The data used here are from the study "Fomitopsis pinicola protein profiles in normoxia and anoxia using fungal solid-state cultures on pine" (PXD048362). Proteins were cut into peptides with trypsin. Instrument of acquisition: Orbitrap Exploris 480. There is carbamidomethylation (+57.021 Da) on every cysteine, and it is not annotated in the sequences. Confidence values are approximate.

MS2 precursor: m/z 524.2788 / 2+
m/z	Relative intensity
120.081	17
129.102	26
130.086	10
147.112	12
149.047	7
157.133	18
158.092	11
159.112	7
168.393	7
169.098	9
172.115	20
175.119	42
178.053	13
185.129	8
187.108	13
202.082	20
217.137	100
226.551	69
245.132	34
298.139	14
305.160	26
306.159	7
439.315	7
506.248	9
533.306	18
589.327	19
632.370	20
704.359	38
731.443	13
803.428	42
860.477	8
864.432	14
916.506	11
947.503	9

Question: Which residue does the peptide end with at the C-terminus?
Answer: K, that is, lysine.

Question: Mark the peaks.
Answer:
147.11 y1
589.33 y6
704.36 y7
803.43 y8
916.51 y9
245.13 b2
129.10 y1-H2O
130.09 y1-NH3
217.14 a2
202.08 int(GSG)

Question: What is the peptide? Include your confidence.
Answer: MLVDGSGQIK
Reliability: 99%

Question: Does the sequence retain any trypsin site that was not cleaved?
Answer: No site was missed.

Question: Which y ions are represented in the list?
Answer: y1, y6, y7, y8 and y9.